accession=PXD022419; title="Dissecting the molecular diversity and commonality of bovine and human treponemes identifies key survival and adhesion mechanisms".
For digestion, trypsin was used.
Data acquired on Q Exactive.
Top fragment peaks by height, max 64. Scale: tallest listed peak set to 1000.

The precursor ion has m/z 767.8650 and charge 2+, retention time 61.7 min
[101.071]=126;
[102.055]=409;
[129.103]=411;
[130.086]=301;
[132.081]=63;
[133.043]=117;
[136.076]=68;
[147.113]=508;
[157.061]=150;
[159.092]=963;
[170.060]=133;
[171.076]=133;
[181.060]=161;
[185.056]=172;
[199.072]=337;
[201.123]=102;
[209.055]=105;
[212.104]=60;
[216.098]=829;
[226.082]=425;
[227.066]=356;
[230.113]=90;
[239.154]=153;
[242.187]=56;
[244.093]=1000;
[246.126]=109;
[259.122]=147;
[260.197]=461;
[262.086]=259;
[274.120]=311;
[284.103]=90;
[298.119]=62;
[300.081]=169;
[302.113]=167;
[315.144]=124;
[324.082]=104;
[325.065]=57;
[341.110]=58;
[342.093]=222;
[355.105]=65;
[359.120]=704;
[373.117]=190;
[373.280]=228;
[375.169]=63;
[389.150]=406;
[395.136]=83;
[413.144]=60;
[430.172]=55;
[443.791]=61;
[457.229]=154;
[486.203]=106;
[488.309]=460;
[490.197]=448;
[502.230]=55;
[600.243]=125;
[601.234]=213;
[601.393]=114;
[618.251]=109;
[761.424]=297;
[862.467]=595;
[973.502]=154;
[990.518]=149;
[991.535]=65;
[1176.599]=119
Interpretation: NEDWQTC(+57.02)IDILK (near certain)
Mods: carbamidomethylation on C7
Theoretical neutral mass: 1533.7133 Da
Precursor neutral mass: 1533.715 Da
Fragment annotation: b2 = 244.093 | immonium W = 159.092 | a2 = 216.098 | b3 = 359.120 | y7 = 862.467 | y1 = 147.113 | y2 = 260.197 | y4 = 488.309 | int TC(+57.02)ID = 490.197 | b2-H2O = 226.082 | y1-H2O = 129.103 | immonium E = 102.055 | int C(+57.02)ID = 389.150 | b2-NH3 = 227.066 | int C(+57.02)I = 274.120 | y1-NH3 = 130.086 | y6 = 761.424 | int TC(+57.02) = 262.086 | y3 = 373.280 | b3-NH3 = 342.093 | int DW = 302.113 | y8-NH3 = 973.502 | immonium Q = 101.071 | int WQ = 315.144 | y9 = 1176.599 | immonium C(cam) = 133.043 | y5 = 601.393 | int C(+57.02)I-CO = 246.126 | int QT = 230.113 | int TC(+57.02)I = 375.169 | int QT-H2O = 212.104 | b3-H2O = 341.110 | y2-H2O = 242.187 | int DWQ = 430.172